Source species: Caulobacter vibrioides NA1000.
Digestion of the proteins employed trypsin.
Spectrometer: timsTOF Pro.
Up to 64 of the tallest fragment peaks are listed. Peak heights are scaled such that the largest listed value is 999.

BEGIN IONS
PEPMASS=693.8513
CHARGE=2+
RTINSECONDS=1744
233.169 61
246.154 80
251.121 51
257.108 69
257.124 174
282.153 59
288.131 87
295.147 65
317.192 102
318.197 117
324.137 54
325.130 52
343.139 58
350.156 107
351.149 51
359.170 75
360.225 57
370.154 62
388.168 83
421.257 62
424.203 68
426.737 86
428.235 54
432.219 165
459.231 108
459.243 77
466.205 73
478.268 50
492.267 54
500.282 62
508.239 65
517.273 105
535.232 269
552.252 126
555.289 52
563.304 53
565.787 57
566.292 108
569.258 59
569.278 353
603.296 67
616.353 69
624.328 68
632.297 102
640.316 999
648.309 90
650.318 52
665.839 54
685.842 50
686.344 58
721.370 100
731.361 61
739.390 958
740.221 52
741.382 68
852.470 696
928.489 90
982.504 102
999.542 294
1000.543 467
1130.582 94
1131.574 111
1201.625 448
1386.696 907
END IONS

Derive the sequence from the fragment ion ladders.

Neutral precursor mass: 1385.688 Da, from m/z 693.8513 at charge 2+.

y series, reading in from the C-terminus, initial value water plus a proton (19.018):
y2 246.154: +227.136 = perhaps A + R, or L/I + N, or Q + V (order unknown)
y3 317.192: +71.038 = A
y4 432.219: +115.027 = D
y5 569.278: +137.059 = H
y6 640.316: +71.038 = A
y7 739.390: +99.074 = V
y8 852.470: +113.080 = L/I
y9 999.542: +147.072 = F
y10 1130.582: +131.040 = M
y11 1201.625: +71.043 = A
Last y ion to MH+: 185.07 = perhaps A + N, or G + Q (order unknown)

The b ladder begins at 1.007 (a proton) and is read from the N-terminus:
b? 257.124: +256.117 = a mass that would fit Q + Q
b? 388.168: +131.044 = M
b? 535.232: +147.064 = F
b? 648.309: +113.077 = L/I

These steps get as far as (185.07 Da)AMFLVAHDA(227.136 Da), leaving the gaps open. Read L as L or I.

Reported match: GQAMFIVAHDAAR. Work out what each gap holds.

185.07 = GQ (calculated 185.080)
227.136 = AR (calculated 227.138)
Total: 1385.687 Da calculated, 1385.688 Da from the precursor.

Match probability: 0.99
Ion assignments:
246.154 → y2
257.124 → b3
317.192 → y3
360.225 → int. FIV
370.154 → b4-H2O
388.168 → b4
421.257 → int. IVAH
426.737 → y8++
432.219 → y4
500.282 → y9++
535.232 → b5
552.252 → y5-NH3
565.787 → y10++
569.278 → y5
640.316 → y6
648.309 → b6
721.370 → y7-H2O
739.390 → y7
852.470 → y8
982.504 → y9-NH3
999.542 → y9
1130.582 → y10
1201.625 → y11
1386.696 → precursor